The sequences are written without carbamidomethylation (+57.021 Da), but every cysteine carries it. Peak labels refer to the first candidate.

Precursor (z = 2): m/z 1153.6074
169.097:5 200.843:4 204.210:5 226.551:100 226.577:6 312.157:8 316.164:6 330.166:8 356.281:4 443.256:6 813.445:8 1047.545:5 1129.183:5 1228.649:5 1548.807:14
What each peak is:
312.157,b3-H2O
316.164,PAF internal
330.166,b3
443.256,b4
813.445,y9
1047.545,y11
1548.807,y15
First choice: ISELPAFPIQYYAGPGGVEGLK (prob. 60%)
Neutral mass: 2305.200 Da

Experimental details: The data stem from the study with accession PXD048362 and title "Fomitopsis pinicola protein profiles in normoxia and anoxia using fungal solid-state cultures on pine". Origin (species): Fomitopsis pinicola. Proteins were subjected to digestion with trypsin. MS used: Orbitrap Exploris 480.